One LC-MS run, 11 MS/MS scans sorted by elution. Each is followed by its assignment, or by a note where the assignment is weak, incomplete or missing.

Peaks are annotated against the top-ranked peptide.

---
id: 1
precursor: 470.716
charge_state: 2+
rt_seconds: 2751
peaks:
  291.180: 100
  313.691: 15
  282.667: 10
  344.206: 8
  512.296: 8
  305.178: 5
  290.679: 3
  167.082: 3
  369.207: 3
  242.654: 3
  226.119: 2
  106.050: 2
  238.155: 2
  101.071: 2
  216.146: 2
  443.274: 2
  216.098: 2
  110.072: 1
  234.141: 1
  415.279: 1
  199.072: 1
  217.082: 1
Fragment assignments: 101.07 = Q immonium, 106.05 = y(1), 216.10 = y(2)-H2O, 216.15 = b(1), 217.08 = y(2)-NH3, 344.21 = b(2), 415.28 = a(3), 443.27 = b(3), 512.30 = b(4)-H3PO4
Leading candidate: (itraq4)-AQVS(ph)PQS
Posterior probability: 90%
Lower-ranked matches: none
Calculated monoisotopic mass: 939.4185 Da; Species: Mus musculus

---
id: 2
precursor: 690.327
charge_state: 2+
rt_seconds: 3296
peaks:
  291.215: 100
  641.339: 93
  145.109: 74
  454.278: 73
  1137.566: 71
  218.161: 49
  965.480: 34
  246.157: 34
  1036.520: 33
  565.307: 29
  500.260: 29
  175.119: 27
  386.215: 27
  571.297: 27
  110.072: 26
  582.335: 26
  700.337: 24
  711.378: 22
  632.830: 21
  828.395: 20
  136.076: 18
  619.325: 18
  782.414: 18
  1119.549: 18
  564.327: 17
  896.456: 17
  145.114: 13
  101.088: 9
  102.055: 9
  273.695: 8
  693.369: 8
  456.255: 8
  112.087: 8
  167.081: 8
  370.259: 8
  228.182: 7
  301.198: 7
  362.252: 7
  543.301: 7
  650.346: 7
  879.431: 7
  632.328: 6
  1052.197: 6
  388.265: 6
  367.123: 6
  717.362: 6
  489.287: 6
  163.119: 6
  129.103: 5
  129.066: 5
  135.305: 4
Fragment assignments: 102.06 = E immonium, 136.08 = Y immonium, 145.11 = cleaved tag, 218.16 = a(1), 246.16 = b(1), 291.22 = y(1), 386.22 = b(3)-H3PO4, 454.28 = y(2), 500.26 = b(4)-H3PO4, 564.33 = y(3)-H2O, 565.31 = y(3)-NH3, 571.30 = b(5)-H3PO4, 582.34 = y(3), 641.34 = prec-H3PO4^2+, 693.37 = y(4)-H2O, 700.34 = b(6)-H3PO4, 711.38 = y(4), 782.41 = y(5), 828.40 = b(7)-H3PO4, 879.43 = y(6)-NH3, 896.46 = y(6), 965.48 = y(7)-H3PO4, 1036.52 = y(8)-H3PO4
Leading candidate: (itraq4)-TAS(ph)NAEQYK(itraq4)
Posterior probability: 99%
Lower-ranked matches: none
Calculated monoisotopic mass: 1378.6373 Da; Species: Mus musculus

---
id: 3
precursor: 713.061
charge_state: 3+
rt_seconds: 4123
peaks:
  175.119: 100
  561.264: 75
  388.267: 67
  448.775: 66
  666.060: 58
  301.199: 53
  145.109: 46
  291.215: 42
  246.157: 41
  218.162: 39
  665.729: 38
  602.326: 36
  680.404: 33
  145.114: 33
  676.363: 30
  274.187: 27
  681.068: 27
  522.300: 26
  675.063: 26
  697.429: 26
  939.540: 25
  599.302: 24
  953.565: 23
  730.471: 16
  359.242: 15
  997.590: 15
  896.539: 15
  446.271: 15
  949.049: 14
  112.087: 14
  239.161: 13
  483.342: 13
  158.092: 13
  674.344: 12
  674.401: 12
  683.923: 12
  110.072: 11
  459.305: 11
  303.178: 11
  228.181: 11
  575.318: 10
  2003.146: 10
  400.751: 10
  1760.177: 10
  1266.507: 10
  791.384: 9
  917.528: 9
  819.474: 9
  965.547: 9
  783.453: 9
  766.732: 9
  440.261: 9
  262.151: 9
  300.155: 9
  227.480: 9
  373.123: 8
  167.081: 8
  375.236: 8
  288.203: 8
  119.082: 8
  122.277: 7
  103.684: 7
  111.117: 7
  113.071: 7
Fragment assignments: 112.09 = R-NH3 immonium, 145.11 = cleaved tag, 218.16 = a(1), 246.16 = b(1), 274.19 = y(1)-NH3, 291.22 = y(1), 359.24 = b(2), 388.27 = y(2), 440.26 = y(7)-NH3^2+, 448.78 = y(7)^2+, 459.31 = y(3), 602.33 = b(5), 680.40 = prec-H3PO4^3+, 896.54 = y(7)
Leading candidate: (itraq4)-TLAGDVK(itraq4)TS(ph)PPRSAPK(itraq4)
Posterior probability: 90%
Lower-ranked matches: (itraq4)-TLAGDVK(itraq4)T(ph)SPPRSAPK(itraq4) (confidence 5%)
The doubt is over which residue is modified.
Calculated monoisotopic mass: 2136.1669 Da; Species: Mus musculus

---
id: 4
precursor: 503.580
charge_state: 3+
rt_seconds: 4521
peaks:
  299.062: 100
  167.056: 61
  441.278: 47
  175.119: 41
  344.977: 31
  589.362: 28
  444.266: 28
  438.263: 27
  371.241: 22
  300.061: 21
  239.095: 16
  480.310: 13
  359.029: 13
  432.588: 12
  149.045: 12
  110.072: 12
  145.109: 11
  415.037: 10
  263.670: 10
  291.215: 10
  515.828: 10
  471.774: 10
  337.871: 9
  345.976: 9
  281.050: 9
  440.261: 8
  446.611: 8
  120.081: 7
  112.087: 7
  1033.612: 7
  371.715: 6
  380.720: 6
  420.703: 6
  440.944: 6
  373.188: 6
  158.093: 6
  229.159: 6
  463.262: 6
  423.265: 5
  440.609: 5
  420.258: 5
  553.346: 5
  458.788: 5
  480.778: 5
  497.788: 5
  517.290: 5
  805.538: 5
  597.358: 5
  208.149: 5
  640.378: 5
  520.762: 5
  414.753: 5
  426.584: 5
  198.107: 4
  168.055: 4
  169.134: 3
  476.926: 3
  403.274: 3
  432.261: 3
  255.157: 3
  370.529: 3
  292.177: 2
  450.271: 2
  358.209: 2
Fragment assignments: 112.09 = R-NH3 immonium, 120.08 = F immonium, 145.11 = cleaved tag, 158.09 = y(1)-NH3, 175.12 = y(1), 229.16 = b(2)^2+, 263.67 = b(3)-H3PO4^2+, 371.24 = y(3), 380.72 = b(5)-H3PO4^2+, 420.70 = b(5)-H2O^2+, 440.26 = y(4)-H3PO4, 520.76 = b(7)-H3PO4^2+, 553.35 = y(5)-H3PO4, 640.38 = y(6)-H3PO4
Leading candidate: (itraq4)-RRS(ph)FSIS(ph)PVR
Posterior probability: 95%
Lower-ranked matches: none
Calculated monoisotopic mass: 1507.7184 Da; Species: Mus musculus

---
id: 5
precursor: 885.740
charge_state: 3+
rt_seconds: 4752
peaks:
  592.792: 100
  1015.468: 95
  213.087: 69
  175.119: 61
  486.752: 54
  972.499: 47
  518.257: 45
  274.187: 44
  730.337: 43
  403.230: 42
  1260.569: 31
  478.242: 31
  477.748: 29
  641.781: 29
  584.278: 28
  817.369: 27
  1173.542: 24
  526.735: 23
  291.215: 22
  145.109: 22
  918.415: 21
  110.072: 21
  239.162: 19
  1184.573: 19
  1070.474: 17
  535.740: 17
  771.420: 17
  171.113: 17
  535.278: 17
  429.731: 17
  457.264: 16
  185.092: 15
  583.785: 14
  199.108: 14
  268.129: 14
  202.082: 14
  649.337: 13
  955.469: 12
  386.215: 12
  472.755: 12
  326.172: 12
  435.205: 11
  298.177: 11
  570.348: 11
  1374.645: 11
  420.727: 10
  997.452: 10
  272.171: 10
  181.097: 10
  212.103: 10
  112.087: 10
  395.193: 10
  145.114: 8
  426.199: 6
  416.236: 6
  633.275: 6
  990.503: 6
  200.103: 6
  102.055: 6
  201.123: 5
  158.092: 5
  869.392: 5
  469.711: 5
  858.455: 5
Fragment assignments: 102.06 = E immonium, 112.09 = R-NH3 immonium, 145.11 = cleaved tag, 158.09 = y(1)-NH3, 171.11 = int. TP-CO, 175.12 = y(1), 181.10 = int. TP-H2O, 185.09 = int. SP, 199.11 = int. TP, 201.12 = int. LS, 202.08 = int. SN, 212.10 = int. NP, 213.09 = int. PD, 274.19 = y(2), 326.17 = int. PDI, 386.22 = b(6)-H3PO4^2+, 403.23 = y(3), 426.20 = b(6)-H2O^2+, 429.73 = b(7)-H3PO4^2+, 435.21 = b(6)^2+, 457.26 = b(3)-H3PO4, 469.71 = b(7)-H2O^2+, 486.75 = b(8)-H3PO4^2+, 518.26 = y(4), 526.74 = b(8)-H2O^2+, 535.28 = b(9)-H3PO4^2+, 535.74 = b(8)^2+, 570.35 = b(4)-H3PO4, 592.79 = b(10)-H3PO4^2+, 641.78 = b(10)^2+, 649.34 = b(11)-H3PO4^2+, 730.34 = y(6), 771.42 = b(6)-H3PO4, 817.37 = y(7), 858.46 = b(7)-H3PO4, 869.39 = b(6), 918.42 = y(8), 972.50 = b(8)-H3PO4, 997.45 = y(9)-H2O, 1015.47 = y(9), 1070.47 = b(8), 1173.54 = y(11), 1184.57 = b(10)-H3PO4, 1260.57 = y(12)
Leading candidate: (itraq4)-SRS(ph)LSNSNPDISGTPTSPDDEVR
Posterior probability: 55%
Lower-ranked matches: (itraq4)-S(ph)RSLSNSNPDISGTPTSPDDEVR (confidence 35%); (itraq4)-SRSLS(ph)NSNPDISGTPTSPDDEVR (confidence 10%)
The doubt is over which residue is modified.
Species: Mus musculus

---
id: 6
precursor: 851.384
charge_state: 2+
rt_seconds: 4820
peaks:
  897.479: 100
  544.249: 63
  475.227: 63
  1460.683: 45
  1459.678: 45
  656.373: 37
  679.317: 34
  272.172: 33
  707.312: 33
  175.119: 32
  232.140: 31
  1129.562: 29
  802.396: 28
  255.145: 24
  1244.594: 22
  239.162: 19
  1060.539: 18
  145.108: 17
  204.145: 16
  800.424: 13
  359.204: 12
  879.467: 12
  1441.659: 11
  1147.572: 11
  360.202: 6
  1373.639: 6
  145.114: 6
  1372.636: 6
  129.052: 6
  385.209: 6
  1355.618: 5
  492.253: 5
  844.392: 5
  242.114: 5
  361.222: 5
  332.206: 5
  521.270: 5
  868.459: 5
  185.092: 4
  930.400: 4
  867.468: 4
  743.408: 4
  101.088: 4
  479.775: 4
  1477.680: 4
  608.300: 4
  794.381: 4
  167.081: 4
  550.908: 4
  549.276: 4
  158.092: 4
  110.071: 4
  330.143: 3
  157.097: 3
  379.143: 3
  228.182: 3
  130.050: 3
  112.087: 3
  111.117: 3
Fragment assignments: 112.09 = R-NH3 immonium, 145.11 = cleaved tag, 157.10 = int. SP-CO, 158.09 = y(1)-NH3, 167.08 = int. SP-H2O, 175.12 = y(1), 185.09 = int. SP, 204.15 = a(1), 232.14 = b(1), 242.11 = int. PGS, 255.15 = y(2)-NH3, 272.17 = y(2), 332.21 = a(2), 359.20 = y(3), 360.20 = b(2), 385.21 = int. SPSL, 475.23 = b(3), 544.25 = b(4)-H3PO4, 656.37 = y(6), 707.31 = b(5)-H3PO4, 743.41 = y(7), 800.42 = y(8), 802.40 = prec-H3PO4^2+, 879.47 = y(9)-H2O, 897.48 = y(9), 1060.54 = y(10), 1129.56 = y(11)-H3PO4, 1244.59 = y(12)-H3PO4
Leading candidate: (itraq4)-SQDS(ph)YPGSPSLSPR
Posterior probability: 99%
Lower-ranked matches: none
Calculated monoisotopic mass: 1700.7529 Da; Species: Mus musculus

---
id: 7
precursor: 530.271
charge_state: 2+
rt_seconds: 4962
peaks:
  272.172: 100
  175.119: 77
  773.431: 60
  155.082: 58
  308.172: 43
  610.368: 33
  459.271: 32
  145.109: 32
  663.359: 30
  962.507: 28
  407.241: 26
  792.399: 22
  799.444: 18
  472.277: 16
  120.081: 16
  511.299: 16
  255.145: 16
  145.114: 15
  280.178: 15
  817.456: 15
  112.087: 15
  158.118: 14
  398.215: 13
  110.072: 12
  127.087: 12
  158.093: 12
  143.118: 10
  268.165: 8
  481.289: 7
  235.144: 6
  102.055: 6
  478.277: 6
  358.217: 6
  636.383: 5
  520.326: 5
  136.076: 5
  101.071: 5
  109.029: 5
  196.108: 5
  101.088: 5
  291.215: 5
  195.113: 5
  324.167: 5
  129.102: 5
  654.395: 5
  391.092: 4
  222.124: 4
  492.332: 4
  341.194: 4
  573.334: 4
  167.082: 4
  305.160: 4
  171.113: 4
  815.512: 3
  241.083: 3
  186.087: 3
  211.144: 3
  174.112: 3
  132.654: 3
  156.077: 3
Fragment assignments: 112.09 = R-NH3 immonium, 136.08 = Y immonium, 145.11 = cleaved tag, 158.09 = y(1)-NH3, 175.12 = y(1), 255.15 = y(2)-NH3, 272.17 = y(2), 280.18 = a(1), 308.17 = b(1), 341.19 = y(3)-H3PO4, 407.24 = b(2), 492.33 = a(3), 520.33 = b(3), 654.40 = y(6)-H3PO4
Leading candidate: (itraq4)-YVLTS(ph)PR
Posterior probability: 95%
Lower-ranked matches: none
Calculated monoisotopic mass: 1058.5283 Da; Species: Mus musculus

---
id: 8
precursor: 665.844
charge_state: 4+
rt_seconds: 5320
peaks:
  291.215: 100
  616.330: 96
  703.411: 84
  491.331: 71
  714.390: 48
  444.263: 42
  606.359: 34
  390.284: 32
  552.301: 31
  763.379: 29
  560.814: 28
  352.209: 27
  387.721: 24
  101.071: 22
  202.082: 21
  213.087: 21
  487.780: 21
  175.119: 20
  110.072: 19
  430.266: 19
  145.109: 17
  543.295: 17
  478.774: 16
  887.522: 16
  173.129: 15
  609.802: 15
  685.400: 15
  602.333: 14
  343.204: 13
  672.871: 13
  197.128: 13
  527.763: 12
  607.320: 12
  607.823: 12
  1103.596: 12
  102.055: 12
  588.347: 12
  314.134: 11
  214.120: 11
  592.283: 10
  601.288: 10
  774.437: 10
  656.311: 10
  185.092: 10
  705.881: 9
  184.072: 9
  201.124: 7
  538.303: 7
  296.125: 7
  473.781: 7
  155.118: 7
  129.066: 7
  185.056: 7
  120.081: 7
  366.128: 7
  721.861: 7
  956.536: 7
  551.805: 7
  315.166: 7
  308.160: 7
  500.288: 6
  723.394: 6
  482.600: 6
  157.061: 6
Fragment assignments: 101.07 = Q immonium, 102.06 = E immonium, 145.11 = cleaved tag, 173.13 = int. LS-CO, 184.07 = int. SN-H2O, 185.09 = int. PD-CO, 201.12 = int. LS, 202.08 = int. SN, 213.09 = int. PD, 214.12 = int. VN, 291.22 = y(1), 296.13 = int. PDT-H2O, 314.13 = int. PDT, 315.17 = int. TVN, 343.20 = y(5)-H2O^2+, 352.21 = y(5)^2+, 387.72 = b(5)-H3PO4^2+, 390.28 = y(2), 444.26 = b(6)-H3PO4^2+, 487.78 = b(7)-H3PO4^2+, 491.33 = y(3), 527.76 = b(7)-H2O^2+, 552.30 = b(8)-H3PO4^2+, 588.35 = y(4)-H2O, 592.28 = b(8)-H2O^2+, 601.29 = b(8)^2+, 606.36 = y(4), 616.33 = b(9)-H3PO4^2+, 656.31 = b(9)-H2O^2+, 672.87 = b(10)-H3PO4^2+, 685.40 = y(5)-H2O, 703.41 = y(5), 721.86 = b(10)^2+, 723.39 = b(11)-H3PO4^2+, 763.38 = b(11)-H2O^2+, 774.44 = b(5)-H3PO4, 887.52 = b(6)-H3PO4, 1103.60 = b(8)-H3PO4
Leading candidate: (itraq4)-SK(itraq4)SNS(ph)LSEQLTVNSNPDTVK(itraq4)
Posterior probability: 45%
Lower-ranked matches: (itraq4)-S(ph)K(itraq4)SNSLSEQLTVNSNPDTVK(itraq4) (confidence 25%); (itraq4)-SK(itraq4)S(ph)NSLSEQLTVNSNPDTVK(itraq4) (confidence 25%)
The doubt is over which residue is modified.
Species: Mus musculus

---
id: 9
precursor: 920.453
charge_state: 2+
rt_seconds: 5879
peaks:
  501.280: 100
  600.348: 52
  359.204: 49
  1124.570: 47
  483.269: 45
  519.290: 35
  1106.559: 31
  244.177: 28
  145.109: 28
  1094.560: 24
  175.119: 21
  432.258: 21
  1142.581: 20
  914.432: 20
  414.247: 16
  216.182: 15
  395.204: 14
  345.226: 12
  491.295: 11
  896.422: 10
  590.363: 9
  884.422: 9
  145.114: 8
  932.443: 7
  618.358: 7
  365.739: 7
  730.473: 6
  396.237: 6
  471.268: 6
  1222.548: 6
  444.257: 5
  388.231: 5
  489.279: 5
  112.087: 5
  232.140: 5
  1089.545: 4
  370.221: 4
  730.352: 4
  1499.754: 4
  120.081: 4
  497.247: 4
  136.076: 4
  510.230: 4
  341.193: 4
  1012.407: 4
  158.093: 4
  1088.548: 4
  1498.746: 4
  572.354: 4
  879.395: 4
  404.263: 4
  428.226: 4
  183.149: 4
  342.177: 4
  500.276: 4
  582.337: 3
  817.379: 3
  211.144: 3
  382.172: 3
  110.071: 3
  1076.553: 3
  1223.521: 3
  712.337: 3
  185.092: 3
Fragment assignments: 112.09 = R-NH3 immonium, 145.11 = cleaved tag, 158.09 = y(1)-NH3, 175.12 = y(1), 183.15 = int. PL-CO, 185.09 = int. PS, 211.14 = int. PL, 216.18 = a(1), 244.18 = b(1), 341.19 = y(3)-H2O, 342.18 = y(3)-NH3, 345.23 = b(2), 359.20 = y(3), 404.26 = a(3), 414.25 = b(3)-H2O, 428.23 = y(4)-H3PO4, 432.26 = b(3), 491.30 = a(4), 501.28 = b(4)-H2O, 519.29 = b(4), 590.36 = a(5), 600.35 = b(5)-H2O, 618.36 = b(5), 730.35 = y(8)-H3PO4, 817.38 = y(9)-H3PO4, 914.43 = y(10)-H3PO4, 1012.41 = y(10), 1124.57 = y(12)-H3PO4, 1222.55 = y(12), 1498.75 = y(16)-H3PO4, 1499.75 = y(16)-H3PO4 iso1
Leading candidate: (itraq4)-VTSSVPLPSGGTSS(ph)PSR
Posterior probability: 95%
Lower-ranked matches: none
Calculated monoisotopic mass: 1838.8897 Da; Species: Mus musculus

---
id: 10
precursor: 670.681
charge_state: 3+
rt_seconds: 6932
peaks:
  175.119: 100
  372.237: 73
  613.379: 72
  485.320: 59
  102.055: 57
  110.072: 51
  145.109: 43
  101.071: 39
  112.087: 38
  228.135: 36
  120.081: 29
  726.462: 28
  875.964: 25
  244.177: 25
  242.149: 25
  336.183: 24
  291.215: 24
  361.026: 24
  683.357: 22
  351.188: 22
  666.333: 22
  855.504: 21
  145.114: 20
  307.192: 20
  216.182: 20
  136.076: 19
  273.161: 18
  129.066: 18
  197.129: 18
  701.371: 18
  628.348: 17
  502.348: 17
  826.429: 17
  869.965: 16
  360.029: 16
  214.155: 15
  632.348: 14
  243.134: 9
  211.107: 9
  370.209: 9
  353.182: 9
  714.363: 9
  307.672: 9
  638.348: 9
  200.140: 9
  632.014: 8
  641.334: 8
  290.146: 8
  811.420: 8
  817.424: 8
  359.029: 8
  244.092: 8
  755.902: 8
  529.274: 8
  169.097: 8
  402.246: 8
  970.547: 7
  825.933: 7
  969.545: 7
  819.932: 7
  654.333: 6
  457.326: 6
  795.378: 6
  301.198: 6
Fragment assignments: 101.07 = Q immonium, 102.06 = E immonium, 112.09 = R-NH3 immonium, 145.11 = cleaved tag, 175.12 = y(1), 216.18 = a(1), 244.18 = b(1), 273.16 = y(4)^2+, 290.15 = y(2), 307.67 = y(5)-H2O^2+, 351.19 = y(6)-H3PO4^2+, 370.21 = int. QIQ, 372.24 = b(2), 457.33 = a(3), 485.32 = b(3), 529.27 = y(9)-H3PO4^2+, 613.38 = b(4), 632.35 = y(5), 701.37 = y(6)-H3PO4, 714.36 = y(12)-H3PO4^2+, 726.46 = b(5), 855.50 = b(6), 969.55 = b(7), 970.55 = b(7) iso1
Leading candidate: (itraq4)-VQIQLENLES(ph)SVRDR
Posterior probability: 50%
Lower-ranked matches: (itraq4)-VQIQLENLESS(ph)VRDR (confidence 40%)
The doubt is over which residue is modified.
Species: Mus musculus

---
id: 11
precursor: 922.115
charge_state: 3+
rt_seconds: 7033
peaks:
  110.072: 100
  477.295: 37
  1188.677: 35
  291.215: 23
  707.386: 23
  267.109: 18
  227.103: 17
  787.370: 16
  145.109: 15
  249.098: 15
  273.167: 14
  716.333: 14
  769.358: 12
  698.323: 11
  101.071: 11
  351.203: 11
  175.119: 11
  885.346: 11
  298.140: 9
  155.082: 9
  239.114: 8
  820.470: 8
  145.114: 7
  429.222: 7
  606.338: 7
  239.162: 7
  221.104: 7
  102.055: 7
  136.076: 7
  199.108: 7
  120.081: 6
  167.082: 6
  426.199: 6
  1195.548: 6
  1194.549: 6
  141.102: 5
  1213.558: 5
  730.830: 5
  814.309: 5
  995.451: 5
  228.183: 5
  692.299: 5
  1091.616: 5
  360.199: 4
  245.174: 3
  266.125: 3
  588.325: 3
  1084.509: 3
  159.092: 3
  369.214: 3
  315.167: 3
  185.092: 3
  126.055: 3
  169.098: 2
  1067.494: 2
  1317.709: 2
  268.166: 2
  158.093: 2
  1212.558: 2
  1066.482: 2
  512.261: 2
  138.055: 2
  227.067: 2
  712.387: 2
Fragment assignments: 101.07 = Q immonium, 102.06 = E immonium, 110.07 = H immonium, 141.10 = int. AP-CO, 145.11 = cleaved tag, 155.08 = int. PG, 159.09 = W immonium, 169.10 = int. AP, 199.11 = int. PE-CO, 227.10 = int. PE, 239.11 = int. HE-CO, 245.17 = a(1), 249.10 = int. HE-H2O, 266.13 = int. QH, 267.11 = int. HE, 268.17 = int. PGI, 273.17 = b(1), 291.22 = y(1), 298.14 = int. APE, 360.20 = b(2), 369.21 = int. PGIT, 426.20 = int. PEAQ, 429.22 = b(3)-H3PO4, 477.30 = y(2), 588.33 = y(3)-H2O, 606.34 = y(3), 692.30 = int. PEAQHE, 707.39 = y(4), 716.33 = b(6)-H3PO4, 787.37 = b(7)-H3PO4, 814.31 = b(6), 820.47 = y(5), 885.35 = b(7), 1084.51 = b(10)-H3PO4, 1091.62 = y(8), 1188.68 = y(9), 1194.55 = y(20)-NH3^2+, 1212.56 = b(11)-H3PO4, 1317.71 = y(10)
Leading candidate: (itraq4)-QSS(ph)TADAPEAQHEPGITITEWK(itraq4)
Posterior probability: 75%
Lower-ranked matches: (itraq4)-QSST(ph)ADAPEAQHEPGITITEWK(itraq4) (confidence 15%)
The doubt is over which residue is modified.
Species: Mus musculus

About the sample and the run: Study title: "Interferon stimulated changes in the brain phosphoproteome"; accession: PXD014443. In terms of species, the sample is from Mus musculus. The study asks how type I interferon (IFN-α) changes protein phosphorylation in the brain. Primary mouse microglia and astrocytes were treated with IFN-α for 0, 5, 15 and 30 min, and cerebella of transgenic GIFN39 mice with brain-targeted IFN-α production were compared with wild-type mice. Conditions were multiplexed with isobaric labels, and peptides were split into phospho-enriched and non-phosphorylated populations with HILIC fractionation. Sample details: material: primary astrocytes; extract: singly phosphorylated peptides; fraction: 2. The protease here was trypsin. The data come from Q Exactive.